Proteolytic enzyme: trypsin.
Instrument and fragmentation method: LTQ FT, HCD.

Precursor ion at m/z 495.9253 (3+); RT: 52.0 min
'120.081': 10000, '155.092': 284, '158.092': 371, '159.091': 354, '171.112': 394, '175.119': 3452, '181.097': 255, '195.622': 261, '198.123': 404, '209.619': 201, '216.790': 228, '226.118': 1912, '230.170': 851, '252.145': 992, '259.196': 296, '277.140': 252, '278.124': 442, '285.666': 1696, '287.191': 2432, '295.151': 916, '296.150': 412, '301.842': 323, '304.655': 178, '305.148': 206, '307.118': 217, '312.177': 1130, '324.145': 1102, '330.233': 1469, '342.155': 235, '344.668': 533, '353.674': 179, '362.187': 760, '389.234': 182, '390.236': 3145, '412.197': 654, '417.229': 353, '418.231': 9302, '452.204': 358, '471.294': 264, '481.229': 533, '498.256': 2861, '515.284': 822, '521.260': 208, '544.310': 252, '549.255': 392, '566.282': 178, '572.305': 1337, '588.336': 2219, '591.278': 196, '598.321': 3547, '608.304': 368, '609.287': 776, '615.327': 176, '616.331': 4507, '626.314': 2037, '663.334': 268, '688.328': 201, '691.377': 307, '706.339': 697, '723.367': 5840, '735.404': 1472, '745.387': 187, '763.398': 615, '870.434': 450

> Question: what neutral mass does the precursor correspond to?
A neutral mass of 1484.754 Da follows from (m/z − 1.00728) × 3.

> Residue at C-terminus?
Residue: arginine (R).

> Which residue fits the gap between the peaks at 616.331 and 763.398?
The spacing of 147.067 matches phenylalanine (F), whose residue mass is 147.068.

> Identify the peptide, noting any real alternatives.
* [TMT6plex]-GMPTFPQWHR 99%

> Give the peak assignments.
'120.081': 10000 Imm-F, '155.092': 284 ?, '158.092': 371 y1-NH3, '159.091': 354 Imm-W, '171.112': 394 ?, '175.119': 3452 y1, '181.097': 255 ?, '195.622': 261 ?, '198.123': 404 PQ-CO internal, '209.619': 201 ?, '216.790': 228 ?, '226.118': 1912 PQ internal, '230.170': 851 tag ion, '252.145': 992 ?, '259.196': 296 a1, '277.140': 252 ?, '278.124': 442 ?, '285.666': 1696 ?, '287.191': 2432 b1, '295.151': 916 y2-NH3, '296.150': 412 WH-CO internal, '301.842': 323 ?, '304.655': 178 ?, '305.148': 206 y4-NH3^2, '307.118': 217 ?, '312.177': 1130 y2, '324.145': 1102 WH internal, '330.233': 1469 ?, '342.155': 235 ?, '344.668': 533 ?, '353.674': 179 y5-NH3^2, '362.187': 760 y5^2, '389.234': 182 ?, '390.236': 3145 a2, '412.197': 654 PQW internal, '417.229': 353 ?, '418.231': 9302 b2, '452.204': 358 QWH internal, '471.294': 264 ?, '481.229': 533 y3-NH3, '498.256': 2861 y3, '515.284': 822 b3, '521.260': 208 ?, '544.310': 252 ?, '549.255': 392 PQWH internal, '566.282': 178 ?, '572.305': 1337 ?, '588.336': 2219 a4, '591.278': 196 ?, '598.321': 3547 b4-H2O, '608.304': 368 y4-H2O, '609.287': 776 y4-NH3, '615.327': 176 ?, '616.331': 4507 b4, '626.314': 2037 y4, '663.334': 268 ?, '688.328': 201 ?, '691.377': 307 ?, '706.339': 697 y5-NH3, '723.367': 5840 y5, '735.404': 1472 a5, '745.387': 187 b5-H2O, '763.398': 615 b5, '870.434': 450 y6

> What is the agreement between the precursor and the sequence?
Calculated m/z: 495.9256; error: -0.6 ppm.